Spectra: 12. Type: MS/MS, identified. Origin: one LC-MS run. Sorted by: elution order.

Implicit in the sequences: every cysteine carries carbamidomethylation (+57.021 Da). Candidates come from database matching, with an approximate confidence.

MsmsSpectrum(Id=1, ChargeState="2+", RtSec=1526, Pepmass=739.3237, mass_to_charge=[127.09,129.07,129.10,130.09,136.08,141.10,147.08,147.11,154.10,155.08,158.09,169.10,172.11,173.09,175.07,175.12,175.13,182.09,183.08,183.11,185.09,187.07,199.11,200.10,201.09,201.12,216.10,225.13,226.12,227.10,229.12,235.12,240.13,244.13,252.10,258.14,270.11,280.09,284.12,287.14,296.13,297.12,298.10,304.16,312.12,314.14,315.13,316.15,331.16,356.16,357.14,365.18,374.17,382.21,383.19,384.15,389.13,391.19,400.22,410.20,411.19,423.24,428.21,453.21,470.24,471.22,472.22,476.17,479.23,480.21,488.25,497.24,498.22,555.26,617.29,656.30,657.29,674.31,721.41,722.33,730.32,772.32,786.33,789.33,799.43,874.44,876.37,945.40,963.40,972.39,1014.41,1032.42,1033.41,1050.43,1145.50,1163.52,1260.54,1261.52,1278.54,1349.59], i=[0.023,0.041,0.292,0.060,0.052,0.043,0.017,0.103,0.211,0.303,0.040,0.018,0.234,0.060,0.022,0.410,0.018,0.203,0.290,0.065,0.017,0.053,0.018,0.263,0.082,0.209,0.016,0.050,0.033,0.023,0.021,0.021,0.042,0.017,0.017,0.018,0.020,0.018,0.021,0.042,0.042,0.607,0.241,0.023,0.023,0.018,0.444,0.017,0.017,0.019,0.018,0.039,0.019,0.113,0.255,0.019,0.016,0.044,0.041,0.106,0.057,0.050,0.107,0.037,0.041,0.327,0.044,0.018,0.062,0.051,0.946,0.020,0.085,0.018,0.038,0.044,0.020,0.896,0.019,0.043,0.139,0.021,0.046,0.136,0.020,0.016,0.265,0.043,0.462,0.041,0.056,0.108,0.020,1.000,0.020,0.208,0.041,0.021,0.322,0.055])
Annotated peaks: y1 175.12; y2 304.16; y3 391.19; y4 488.25; y5 617.29; y6 674.31; y7 789.33; y8 876.37; y9 963.40; y10 1050.43; y11 1163.52; y12 1278.54; y13 1349.59; b2 200.10; b3 315.13; b4 428.21; y1-NH3 158.09; y3-NH3 374.17; y4-H2O 470.24; y4-NH3 471.22; y6-H2O 656.30; y9-H2O 945.40; y10-H2O 1032.42; y10-NH3 1033.41; y11-H2O 1145.50; y12-H2O 1260.54; y12-NH3 1261.52; b2-H2O 182.09; b2-NH3 183.08; b3-H2O 297.12; b3-NH3 298.10; b4-H2O 410.20; b4-NH3 411.19; b5-H2O 497.24; b5-NH3 498.22; b8-H2O 786.33; b10-H2O 972.39; a2 172.11; a3 287.14; a4 400.22; precursor-H2O^2 730.32; internal SS-CO 147.08; internal SS 175.07; internal IS-H2O 183.11; internal PS 185.09; internal AD 187.07; internal EP-CO 199.11; internal IS 201.12; internal EP 227.10; internal DI 229.12; internal GEP 284.12; internal EPS-H2O 296.13; internal EPS 314.14; internal DIS 316.15; internal SDGE 389.13
Possible peptides:
1. QADISSSDGEPSER (confidence 0.99)
Mass error: +0.0 ppm | Protein match: DUF4198 domain-containing protein (TDE_2061, Q73L05) | Species: Treponema denticola | Neutral mass: 1476.633 Da

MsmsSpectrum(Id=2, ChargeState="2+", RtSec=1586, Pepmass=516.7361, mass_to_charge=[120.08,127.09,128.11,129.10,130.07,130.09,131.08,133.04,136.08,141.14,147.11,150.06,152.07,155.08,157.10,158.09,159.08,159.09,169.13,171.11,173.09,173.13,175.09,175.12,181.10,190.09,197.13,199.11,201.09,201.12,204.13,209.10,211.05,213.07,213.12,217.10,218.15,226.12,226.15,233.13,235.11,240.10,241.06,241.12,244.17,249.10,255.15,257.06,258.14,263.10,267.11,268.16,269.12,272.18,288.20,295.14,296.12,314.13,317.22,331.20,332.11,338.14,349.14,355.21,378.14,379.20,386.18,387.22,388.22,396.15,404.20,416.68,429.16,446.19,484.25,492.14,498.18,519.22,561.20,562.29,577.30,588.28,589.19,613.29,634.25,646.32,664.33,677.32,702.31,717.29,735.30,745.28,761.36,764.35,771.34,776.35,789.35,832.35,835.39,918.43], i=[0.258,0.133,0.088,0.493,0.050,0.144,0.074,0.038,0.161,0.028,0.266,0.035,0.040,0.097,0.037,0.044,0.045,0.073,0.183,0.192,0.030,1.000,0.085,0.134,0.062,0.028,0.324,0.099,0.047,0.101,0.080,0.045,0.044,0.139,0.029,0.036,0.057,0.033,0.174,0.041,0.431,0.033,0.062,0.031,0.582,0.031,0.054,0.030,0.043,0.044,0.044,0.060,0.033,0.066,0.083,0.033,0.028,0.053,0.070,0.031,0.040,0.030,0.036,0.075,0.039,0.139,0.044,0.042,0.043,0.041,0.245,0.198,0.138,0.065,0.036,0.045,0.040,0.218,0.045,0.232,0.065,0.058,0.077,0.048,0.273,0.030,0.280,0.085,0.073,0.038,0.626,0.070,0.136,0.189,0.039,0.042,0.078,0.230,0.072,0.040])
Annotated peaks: y1 147.11; y2 244.17; y3 404.20; y4 519.22; y5 634.25; y6 735.30; y7 832.35; y7^2 416.68; b2 201.12; y1-H2O 129.10; y1-NH3 130.09; y2-H2O 226.15; y6-H2O 717.29; a2 173.13; internal PTD-H2O 296.12; internal PTD 314.13; internal TDD 332.11; internal PTDD 429.16; internal TDDC 492.14; internal PTDDC 589.19; immonium C(cam) 133.04
Possible peptides:
1. SIPTDDCPK (confidence 0.99)
Mass error: -1.7 ppm | Neutral mass: 1031.458 Da

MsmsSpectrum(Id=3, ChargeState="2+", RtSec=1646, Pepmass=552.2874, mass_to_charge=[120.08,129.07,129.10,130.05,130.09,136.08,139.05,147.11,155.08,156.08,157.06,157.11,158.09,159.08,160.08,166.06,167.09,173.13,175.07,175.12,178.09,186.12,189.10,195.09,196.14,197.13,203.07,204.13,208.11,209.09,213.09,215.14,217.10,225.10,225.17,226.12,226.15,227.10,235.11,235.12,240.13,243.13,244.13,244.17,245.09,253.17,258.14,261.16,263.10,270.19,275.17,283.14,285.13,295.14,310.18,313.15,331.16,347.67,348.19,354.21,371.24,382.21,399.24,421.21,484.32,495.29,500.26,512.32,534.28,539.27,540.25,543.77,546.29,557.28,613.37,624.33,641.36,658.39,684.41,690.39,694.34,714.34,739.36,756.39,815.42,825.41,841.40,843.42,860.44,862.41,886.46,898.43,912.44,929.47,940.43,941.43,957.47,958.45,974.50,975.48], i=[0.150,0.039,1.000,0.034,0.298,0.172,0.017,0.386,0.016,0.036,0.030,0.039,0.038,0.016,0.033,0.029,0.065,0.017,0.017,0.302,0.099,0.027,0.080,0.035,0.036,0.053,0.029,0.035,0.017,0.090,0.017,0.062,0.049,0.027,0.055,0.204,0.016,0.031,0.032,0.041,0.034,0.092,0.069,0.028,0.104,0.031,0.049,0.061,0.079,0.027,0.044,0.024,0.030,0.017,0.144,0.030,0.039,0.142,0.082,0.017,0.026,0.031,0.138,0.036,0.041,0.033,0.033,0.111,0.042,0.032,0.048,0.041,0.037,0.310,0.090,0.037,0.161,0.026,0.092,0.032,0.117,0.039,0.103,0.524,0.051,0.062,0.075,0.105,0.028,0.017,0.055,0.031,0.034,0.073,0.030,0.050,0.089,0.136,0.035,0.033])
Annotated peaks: y1 147.11; y2 261.16; y3 348.19; b2 270.19; b3 399.24; b4 512.32; b5 641.36; b6 756.39; b7 843.42; b8 957.47; y1-H2O 129.10; y1-NH3 130.09; y2-NH3 244.13; y3-NH3 331.16; b2-NH3 253.17; b3-NH3 382.21; b4-NH3 495.29; b5-NH3 624.33; b6-NH3 739.36; b7-H2O 825.41; b8-NH3 940.43; a3 371.24; a4 484.32; a5 613.37; a8 929.47
Possible peptides:
1. RLELEDSNK (confidence 0.99)
Mass error: -1.5 ppm | Protein match: Uncharacterized protein (TDE_1875, Q73LI7) | Species: Treponema denticola | Neutral mass: 1102.560 Da

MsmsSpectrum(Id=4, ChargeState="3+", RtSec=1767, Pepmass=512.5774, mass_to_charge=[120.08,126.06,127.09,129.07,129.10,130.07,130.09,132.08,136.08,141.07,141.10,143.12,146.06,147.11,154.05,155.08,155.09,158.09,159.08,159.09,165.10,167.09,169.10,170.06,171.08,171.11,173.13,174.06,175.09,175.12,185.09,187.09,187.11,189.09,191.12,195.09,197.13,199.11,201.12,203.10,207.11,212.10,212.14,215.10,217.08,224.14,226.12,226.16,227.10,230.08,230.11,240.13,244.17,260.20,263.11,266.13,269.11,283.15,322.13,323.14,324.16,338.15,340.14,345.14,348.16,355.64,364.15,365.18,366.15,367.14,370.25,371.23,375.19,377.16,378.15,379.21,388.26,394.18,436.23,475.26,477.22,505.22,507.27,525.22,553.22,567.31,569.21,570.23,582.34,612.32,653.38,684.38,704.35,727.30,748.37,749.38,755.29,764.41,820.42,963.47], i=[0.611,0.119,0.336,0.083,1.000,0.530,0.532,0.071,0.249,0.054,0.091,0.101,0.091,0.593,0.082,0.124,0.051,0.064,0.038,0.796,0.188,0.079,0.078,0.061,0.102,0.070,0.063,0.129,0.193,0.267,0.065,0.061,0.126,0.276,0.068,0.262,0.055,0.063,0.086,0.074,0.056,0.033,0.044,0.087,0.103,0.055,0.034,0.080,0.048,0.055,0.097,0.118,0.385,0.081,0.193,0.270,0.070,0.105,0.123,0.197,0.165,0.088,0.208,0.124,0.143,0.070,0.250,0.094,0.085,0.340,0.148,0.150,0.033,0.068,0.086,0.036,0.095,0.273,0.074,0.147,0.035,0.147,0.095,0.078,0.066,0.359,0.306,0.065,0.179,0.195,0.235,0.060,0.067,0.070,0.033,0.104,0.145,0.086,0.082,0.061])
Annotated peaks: y1 147.11; y2 260.20; y3 388.26; y5 582.34; y6 653.38; b3 340.14; b6 569.21; b7 755.29; b7^2 378.15; y1-H2O 129.10; y1-NH3 130.09; y3-H2O 370.25; y3-NH3 371.23; y7-NH3 764.41; b3-H2O 322.13; a2 175.09; a7 727.30; internal GGD 230.08; internal AGH 266.13; internal GHQ 323.14; internal HGGD 367.14; internal HQL 379.21; internal QAGH 394.18; internal GHQL 436.23; immonium W 159.09
Possible peptides:
1. AMHGGDWQAGHQLK (confidence 0.99)
Mass error: +0.3 ppm | Protein match: Inner membrane protein (TDE_1436, Q73MS1) | Species: Treponema denticola | Neutral mass: 1534.710 Da

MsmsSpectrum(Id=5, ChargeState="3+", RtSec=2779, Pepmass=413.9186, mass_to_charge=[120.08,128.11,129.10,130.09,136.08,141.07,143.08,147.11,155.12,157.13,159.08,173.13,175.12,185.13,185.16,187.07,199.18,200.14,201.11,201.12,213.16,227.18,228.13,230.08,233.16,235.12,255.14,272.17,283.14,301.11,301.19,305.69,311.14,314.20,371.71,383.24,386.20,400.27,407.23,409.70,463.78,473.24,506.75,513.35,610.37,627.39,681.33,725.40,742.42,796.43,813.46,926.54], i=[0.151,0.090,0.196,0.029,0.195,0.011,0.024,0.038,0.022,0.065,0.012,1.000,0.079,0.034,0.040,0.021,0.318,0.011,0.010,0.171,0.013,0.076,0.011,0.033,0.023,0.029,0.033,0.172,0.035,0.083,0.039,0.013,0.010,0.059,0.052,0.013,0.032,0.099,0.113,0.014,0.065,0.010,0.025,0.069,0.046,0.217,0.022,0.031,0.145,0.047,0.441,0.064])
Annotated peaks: y1 175.12; y2 272.17; y3 400.27; y4 513.35; y5 627.39; y5^2 314.20; y6 742.42; y6^2 371.71; y7 813.46; y7^2 407.23; y8 926.54; y8^2 463.78; b2 201.12; y2-NH3 255.14; y3-NH3 383.24; y5-NH3 610.37; y5-NH3^2 305.69; y6-NH3 725.40; y7-NH3 796.43; a2 173.13; internal IA-CO 157.13; internal AD-CO 159.08; internal IA 185.13; internal VI-CO 185.16; internal AD 187.07; internal II-CO 199.18; internal NL-CO 200.14; internal VI 213.16; internal II 227.18; internal NL 228.13; internal DN 230.08; internal ADN 301.11
Possible peptides:
1. TVIIADNLKPR (confidence 0.99)
Mass error: -0.6 ppm | Protein match: Methionine--tRNA ligase (metG, Q73NT9) | Species: Treponema denticola | Neutral mass: 1238.734 Da

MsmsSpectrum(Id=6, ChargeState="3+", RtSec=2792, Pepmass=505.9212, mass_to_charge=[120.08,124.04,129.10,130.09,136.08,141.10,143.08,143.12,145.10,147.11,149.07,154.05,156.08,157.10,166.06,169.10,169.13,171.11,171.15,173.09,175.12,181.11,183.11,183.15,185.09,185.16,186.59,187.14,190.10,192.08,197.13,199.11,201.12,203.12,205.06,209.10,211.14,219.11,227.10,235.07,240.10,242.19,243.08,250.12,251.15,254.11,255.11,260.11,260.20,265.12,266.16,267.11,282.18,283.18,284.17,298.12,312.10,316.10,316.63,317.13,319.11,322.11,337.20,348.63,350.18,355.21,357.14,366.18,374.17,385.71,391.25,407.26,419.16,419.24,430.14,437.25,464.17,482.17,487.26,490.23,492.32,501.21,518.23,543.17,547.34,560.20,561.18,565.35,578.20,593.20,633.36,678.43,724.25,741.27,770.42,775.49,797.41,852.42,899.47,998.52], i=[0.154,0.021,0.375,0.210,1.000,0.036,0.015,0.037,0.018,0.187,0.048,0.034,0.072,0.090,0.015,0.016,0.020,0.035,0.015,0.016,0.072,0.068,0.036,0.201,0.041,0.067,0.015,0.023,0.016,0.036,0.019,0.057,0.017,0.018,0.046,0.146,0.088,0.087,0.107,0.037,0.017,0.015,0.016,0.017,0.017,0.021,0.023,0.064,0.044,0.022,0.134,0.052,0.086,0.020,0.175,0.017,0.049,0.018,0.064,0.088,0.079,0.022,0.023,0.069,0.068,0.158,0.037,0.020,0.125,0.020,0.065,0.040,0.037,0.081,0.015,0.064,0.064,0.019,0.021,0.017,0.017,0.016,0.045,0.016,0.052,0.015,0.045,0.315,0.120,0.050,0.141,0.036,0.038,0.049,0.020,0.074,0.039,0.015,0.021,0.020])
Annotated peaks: y1 147.11; y2 284.17; y3 355.21; y5 565.35; y5^2 283.18; y6 678.43; y7 775.49; b2 260.11; b3 317.13; b4 464.17; b5 578.20; b6 741.27; y1-H2O 129.10; y1-NH3 130.09; y2-H2O 266.16; y3-H2O 337.20; b2-NH3 243.08; b5-H2O 560.20; b5-NH3 561.18; b6-NH3 724.25; internal PIA 282.18; internal GM[Oxidation]N 319.11; internal PIAH 419.24; internal GM[Oxidation]NY 482.17; internal PLPIA 492.32; immonium Y 136.08
Possible peptides:
1. MQGM[Oxidation]NYPLPIAHK (confidence 0.98)
Mass error: +2.9 ppm | Protein match: PpiC domain-containing protein (TDE_2526, Q73JW1) | Species: Treponema denticola | Neutral mass: 1514.742 Da

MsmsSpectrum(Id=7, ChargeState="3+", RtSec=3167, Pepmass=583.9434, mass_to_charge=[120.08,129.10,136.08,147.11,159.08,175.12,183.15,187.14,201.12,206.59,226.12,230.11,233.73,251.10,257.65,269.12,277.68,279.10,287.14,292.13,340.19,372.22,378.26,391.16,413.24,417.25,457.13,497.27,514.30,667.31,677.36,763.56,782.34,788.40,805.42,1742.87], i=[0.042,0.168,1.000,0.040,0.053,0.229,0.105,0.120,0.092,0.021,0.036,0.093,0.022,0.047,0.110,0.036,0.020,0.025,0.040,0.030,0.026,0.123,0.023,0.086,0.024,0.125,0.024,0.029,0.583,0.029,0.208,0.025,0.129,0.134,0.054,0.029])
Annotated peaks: y1 175.12; y3 417.25; y4 514.30; y4^2 257.65; y5 677.36; y6 805.42; b3 391.16; b5 667.31; b6 782.34; y2-NH3 287.14; y4-NH3 497.27; y6-NH3 788.40; internal YD-CO 251.10; internal YD 279.10; internal YQ 292.13; internal PIE 340.19; immonium Y 136.08
Possible peptides:
1. M[Oxidation]KDLYDYQYPIER (confidence 0.98)
Mass error: +0.2 ppm | Protein match: Cytoplasmic filament protein A (cfpA, Q73PF7) | Species: Treponema denticola | Neutral mass: 1748.808 Da

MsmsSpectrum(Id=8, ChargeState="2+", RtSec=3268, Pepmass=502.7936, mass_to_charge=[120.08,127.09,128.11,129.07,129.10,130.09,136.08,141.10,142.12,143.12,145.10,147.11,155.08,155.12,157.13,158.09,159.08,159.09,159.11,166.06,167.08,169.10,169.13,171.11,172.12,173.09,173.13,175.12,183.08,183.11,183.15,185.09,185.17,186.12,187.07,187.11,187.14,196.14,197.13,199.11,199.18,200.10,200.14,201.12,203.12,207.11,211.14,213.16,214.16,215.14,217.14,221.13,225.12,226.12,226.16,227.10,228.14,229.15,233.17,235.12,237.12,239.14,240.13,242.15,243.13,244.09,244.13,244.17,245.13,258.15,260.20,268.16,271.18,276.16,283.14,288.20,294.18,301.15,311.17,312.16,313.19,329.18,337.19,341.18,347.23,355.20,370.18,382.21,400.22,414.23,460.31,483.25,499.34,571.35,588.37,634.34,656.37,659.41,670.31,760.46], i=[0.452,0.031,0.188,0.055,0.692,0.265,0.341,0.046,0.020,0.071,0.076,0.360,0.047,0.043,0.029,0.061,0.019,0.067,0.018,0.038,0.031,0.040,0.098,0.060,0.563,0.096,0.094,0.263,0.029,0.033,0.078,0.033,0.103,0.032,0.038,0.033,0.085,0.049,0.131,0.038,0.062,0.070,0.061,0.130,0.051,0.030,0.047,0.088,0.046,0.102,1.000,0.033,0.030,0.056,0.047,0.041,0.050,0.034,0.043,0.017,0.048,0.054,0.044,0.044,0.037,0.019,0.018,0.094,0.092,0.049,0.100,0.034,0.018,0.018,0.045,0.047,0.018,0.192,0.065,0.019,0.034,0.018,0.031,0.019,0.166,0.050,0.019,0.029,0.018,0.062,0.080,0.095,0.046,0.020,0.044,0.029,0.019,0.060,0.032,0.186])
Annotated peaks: y1 147.11; y2 260.20; y3 347.23; y4 460.31; y5 588.37; y6 659.41; y7 760.46; b2 245.13; y1-H2O 129.10; y1-NH3 130.09; y5-NH3 571.35; a2 217.14; internal TAQ-H2O 283.14; internal TAQ 301.15; internal QIS-H2O 311.17; internal AQI 313.19; internal QIS 329.18; internal AQIS 400.22; internal ITAQ 414.23
Possible peptides:
1. MITAQISIK (confidence 0.99)
Mass error: -1.0 ppm | Protein match: DUF5723 domain-containing protein (TDE_1490, Q73ML8) | Species: Treponema denticola | Neutral mass: 1003.573 Da

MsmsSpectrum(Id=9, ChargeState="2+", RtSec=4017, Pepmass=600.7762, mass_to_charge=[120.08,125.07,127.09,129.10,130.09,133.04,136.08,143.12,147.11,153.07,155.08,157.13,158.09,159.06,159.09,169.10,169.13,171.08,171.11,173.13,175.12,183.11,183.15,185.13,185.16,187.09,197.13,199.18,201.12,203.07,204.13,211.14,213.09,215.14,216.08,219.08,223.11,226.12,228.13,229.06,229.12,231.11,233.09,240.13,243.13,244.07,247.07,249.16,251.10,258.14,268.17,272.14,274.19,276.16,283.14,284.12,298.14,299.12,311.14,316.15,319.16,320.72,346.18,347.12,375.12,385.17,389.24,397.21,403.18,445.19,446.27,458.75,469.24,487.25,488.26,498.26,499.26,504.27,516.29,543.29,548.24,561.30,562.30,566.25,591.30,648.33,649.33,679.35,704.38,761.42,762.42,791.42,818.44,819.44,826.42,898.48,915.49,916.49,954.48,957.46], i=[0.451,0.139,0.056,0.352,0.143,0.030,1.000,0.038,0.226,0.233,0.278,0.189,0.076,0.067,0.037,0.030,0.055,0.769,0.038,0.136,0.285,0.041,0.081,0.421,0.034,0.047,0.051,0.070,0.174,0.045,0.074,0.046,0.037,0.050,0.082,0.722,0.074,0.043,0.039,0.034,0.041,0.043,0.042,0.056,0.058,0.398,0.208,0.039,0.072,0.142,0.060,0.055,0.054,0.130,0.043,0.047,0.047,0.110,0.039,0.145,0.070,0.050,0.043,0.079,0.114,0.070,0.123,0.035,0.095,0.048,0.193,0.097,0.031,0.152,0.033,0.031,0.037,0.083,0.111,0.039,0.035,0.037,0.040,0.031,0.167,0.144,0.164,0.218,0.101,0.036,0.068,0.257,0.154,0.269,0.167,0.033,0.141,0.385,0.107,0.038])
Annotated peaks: y1 147.11; y2 276.16; y3 389.24; y4 504.27; y5 591.30; y6 704.38; y7 791.42; y8 954.48; b2 247.07; y1-H2O 129.10; y1-NH3 130.09; y2-H2O 258.14; b2-H2O 229.06; a2 219.08; internal LSD-H2O 298.14; internal LSD 316.15; internal SLSD 403.18; internal SDLE 445.19; immonium Y 136.08
Possible peptides:
1. DMYSLSDLEK (confidence 0.99)
Mass error: -0.1 ppm | Protein match: Glutamate--tRNA ligase (gltX, Q73R87) | Species: Treponema denticola | Neutral mass: 1199.538 Da
Further peaks fit a co-eluting peptide: LAVPGISDSLAR (2+, m/z 599.85): y1 175.12; b2 185.13; y4 446.27; y5 561.30; y6 648.33; y7 761.42; y8 818.44; y9 915.49

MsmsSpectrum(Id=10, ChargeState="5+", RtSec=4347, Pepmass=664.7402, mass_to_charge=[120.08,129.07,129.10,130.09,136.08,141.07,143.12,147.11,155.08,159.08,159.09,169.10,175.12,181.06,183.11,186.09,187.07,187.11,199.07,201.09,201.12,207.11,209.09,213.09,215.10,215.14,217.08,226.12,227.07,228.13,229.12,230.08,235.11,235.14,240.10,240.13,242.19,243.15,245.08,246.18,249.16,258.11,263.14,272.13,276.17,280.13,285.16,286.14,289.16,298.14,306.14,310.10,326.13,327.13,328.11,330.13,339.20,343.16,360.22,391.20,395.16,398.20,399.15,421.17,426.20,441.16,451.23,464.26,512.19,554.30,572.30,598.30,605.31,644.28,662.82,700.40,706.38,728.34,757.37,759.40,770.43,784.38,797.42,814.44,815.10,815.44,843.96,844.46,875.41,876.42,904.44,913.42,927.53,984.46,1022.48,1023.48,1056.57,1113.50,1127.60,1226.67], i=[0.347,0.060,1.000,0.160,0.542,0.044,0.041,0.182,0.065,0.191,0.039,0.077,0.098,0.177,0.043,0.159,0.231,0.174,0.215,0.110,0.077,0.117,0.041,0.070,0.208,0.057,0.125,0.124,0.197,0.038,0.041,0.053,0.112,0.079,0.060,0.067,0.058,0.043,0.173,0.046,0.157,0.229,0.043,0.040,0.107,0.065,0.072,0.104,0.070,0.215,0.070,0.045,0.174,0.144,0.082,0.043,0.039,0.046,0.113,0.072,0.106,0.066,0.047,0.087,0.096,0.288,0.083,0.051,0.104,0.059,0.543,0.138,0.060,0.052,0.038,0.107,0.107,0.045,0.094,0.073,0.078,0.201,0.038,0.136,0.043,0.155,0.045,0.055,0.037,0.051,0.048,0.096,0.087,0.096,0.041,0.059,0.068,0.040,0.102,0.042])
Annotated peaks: y1 147.11; y2 246.18; y3 360.22; y5 572.30; y6 700.40; y7 814.44; y8 927.53; y8^2 464.26; y9 1056.57; y10 1127.60; y11 1226.67; y13^2 706.38; y14^2 770.43; y15^2 843.96; y21^3 815.10; b2 245.08; y1-H2O 129.10; y1-NH3 130.09; y5-H2O 554.30; b2-H2O 227.07; b3-H2O 326.13; b4-H2O 441.16; b5-H2O 512.19; a2 217.08; internal DAA 258.11; internal GQV 285.16; internal VDA 286.14; internal AAY 306.14; internal PDN 327.13; internal DVD 330.13; internal DAAY 421.17; internal PDNV 426.20; immonium F 120.08; immonium Y 136.08; y15^2 M+1 844.46
Possible peptides:
1. EDVDAAYIKEQEEIFKGQVAELNKPDNVK (confidence 0.99)
Mass error: +0.8 ppm | Protein match: Elongation factor Ts (tsf, P61339) | Species: Treponema denticola | Neutral mass: 3318.665 Da

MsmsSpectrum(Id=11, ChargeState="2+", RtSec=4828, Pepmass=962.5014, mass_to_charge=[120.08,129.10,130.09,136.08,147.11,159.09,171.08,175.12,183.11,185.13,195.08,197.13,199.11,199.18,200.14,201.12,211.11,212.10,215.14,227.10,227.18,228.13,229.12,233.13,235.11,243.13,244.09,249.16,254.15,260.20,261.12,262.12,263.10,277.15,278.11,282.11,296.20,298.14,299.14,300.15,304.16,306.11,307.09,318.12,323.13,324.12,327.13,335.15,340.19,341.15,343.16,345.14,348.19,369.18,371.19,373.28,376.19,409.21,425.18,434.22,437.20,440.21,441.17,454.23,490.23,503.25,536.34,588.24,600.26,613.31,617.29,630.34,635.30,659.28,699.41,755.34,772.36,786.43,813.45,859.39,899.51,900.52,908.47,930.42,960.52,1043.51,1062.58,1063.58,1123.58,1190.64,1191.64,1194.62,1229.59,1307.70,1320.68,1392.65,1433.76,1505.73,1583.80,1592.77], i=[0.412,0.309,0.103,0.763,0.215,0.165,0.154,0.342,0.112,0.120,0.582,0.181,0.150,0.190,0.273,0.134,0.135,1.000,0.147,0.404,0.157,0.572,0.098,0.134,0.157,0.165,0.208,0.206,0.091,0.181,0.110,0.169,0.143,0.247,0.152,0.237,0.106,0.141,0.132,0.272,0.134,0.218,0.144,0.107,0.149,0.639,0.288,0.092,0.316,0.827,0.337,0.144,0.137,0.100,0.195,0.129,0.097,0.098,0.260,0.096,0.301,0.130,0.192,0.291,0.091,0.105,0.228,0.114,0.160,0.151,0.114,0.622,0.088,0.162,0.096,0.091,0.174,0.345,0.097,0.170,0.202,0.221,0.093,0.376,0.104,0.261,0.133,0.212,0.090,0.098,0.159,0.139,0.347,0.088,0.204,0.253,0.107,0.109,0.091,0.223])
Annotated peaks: y1 147.11; y2 260.20; y3 373.28; y4 536.34; y5 699.41; y6 813.45; y7 960.52; y8 1123.58; y9 1194.62; y10 1307.70; b2 212.10; b3 341.15; b4 454.23; b5 617.29; y1-H2O 129.10; y1-NH3 130.09; b2-NH3 195.08; b3-H2O 323.13; b3-NH3 324.12; b4-NH3 437.20; b5-NH3 600.26; internal PEL 340.19; internal YIA 348.19; internal YFN 425.18; internal YYL 440.21; internal NYY 441.17; internal PELY 503.25; internal YFNY 588.24; immonium F 120.08; immonium Y 136.08
Possible peptides:
1. NPELYIAYFNYYLLK (confidence 0.99)
Mass error: +3.3 ppm | Protein match: TPR domain protein (TDE_1102, Q73NQ0) | Species: Treponema denticola | Neutral mass: 1922.988 Da

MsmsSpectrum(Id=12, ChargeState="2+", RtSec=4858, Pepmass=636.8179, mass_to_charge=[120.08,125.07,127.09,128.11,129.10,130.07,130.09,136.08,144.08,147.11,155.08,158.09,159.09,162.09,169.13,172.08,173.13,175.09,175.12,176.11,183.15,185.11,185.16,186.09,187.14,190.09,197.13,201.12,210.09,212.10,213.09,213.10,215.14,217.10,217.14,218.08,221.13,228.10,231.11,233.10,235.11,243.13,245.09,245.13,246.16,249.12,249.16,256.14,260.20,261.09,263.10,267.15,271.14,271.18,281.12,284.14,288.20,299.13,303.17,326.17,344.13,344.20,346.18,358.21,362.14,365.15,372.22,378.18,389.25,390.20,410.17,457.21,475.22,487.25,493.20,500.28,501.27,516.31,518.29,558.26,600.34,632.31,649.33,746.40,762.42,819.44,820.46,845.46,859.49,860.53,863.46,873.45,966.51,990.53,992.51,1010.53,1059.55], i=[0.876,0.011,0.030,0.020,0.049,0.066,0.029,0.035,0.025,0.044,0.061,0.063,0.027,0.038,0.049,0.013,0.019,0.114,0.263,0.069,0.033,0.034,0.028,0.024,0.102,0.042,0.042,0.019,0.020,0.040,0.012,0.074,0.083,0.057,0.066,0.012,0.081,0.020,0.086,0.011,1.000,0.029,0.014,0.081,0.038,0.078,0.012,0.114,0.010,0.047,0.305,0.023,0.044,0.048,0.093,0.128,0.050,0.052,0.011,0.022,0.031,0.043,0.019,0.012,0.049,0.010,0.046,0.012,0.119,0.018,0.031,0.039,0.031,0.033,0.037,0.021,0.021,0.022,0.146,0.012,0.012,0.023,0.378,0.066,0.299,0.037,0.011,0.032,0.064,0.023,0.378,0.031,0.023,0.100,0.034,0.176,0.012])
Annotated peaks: y1 175.12; y2 288.20; y3 389.25; y4 518.29; y5 649.33; y6 762.42; y7 863.46; y8 1010.53; b2 263.10; b3 410.17; y1-NH3 158.09; y2-NH3 271.18; y3-NH3 372.22; y4-H2O 500.28; y4-NH3 501.27; y5-NH3 632.31; y7-H2O 845.46; b2-H2O 245.09; b4-H2O 493.20; a2 235.11; internal TL-CO 187.14; internal TL-H2O 197.13; internal TL 215.14; internal LM-CO 217.14; internal FT-CO 221.13; internal FT-H2O 231.11; internal ME-CO 233.10; internal LM 245.13; internal FT 249.12; internal ME 261.09; internal MET-H2O 344.13; internal TLM 346.18; internal MET 362.14; immonium F 120.08
Possible peptides:
1. DFFTLMETIR (confidence 0.99)
Mass error: -0.6 ppm | Protein match: Uncharacterized protein (TDE_0314, Q73QX9) | Species: Treponema denticola | Neutral mass: 1271.621 Da

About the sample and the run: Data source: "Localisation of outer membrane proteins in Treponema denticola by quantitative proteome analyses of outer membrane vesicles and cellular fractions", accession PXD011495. Organism: Treponema denticola ATCC 35405. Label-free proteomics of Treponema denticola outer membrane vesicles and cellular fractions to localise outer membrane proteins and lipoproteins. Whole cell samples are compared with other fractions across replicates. Digest: trypsin. Data acquired on Q Exactive.